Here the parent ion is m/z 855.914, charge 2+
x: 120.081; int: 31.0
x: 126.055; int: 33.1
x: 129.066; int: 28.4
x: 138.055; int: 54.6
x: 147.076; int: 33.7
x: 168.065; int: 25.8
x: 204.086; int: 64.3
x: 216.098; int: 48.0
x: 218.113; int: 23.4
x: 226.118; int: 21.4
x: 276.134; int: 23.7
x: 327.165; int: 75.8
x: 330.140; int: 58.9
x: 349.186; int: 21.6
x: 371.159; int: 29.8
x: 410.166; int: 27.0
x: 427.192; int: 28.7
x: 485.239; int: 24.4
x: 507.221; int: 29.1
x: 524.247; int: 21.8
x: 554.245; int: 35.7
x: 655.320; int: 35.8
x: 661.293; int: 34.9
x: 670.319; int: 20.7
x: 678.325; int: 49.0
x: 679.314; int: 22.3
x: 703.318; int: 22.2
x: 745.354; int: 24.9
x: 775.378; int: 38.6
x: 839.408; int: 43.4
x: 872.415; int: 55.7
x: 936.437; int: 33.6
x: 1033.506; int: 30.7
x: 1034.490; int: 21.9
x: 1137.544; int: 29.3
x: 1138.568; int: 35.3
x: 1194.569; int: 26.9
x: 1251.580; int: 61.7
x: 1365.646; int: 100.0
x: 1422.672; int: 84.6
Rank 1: NTGGPPPGPPPPAGGGGGAAGA
Assignment confidence: near certain
Modifications: none
Calculated monoisotopic mass: 1709.8121 Da
Explained intensity: 56%
Backbone bonds with an ion: 12 of 21
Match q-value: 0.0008
Measured neutral mass: 1709.813 Da
Order taken from the database: N1-T2, P7-G8, P11-G14, G21-A22
Fragment ions: 147.076 [y2] | 218.113 [y3] | 839.408 [y12] | 936.437 [y13] | 1033.506 [y14] | 216.098 [b2] | 330.140 [b4] | 427.192 [b5] | 524.247 [b6] | 678.325 [b8] | 775.378 [b9] | 872.415 [b10] | 1194.569 [b14] | 1365.646 [b17] | 1422.672 [b18] | 129.066 [y2-H2O] | 410.166 [b5-NH3] | 507.221 [b6-NH3] | 661.293 [b8-NH3] | 226.118 [internal PAG] | 349.186 [internal GPPP]

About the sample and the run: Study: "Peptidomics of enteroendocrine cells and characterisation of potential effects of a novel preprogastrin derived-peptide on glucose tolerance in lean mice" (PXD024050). This one is from Mus musculus. Prep note: protease digestion skipped. Spectra were acquired on Q Exactive.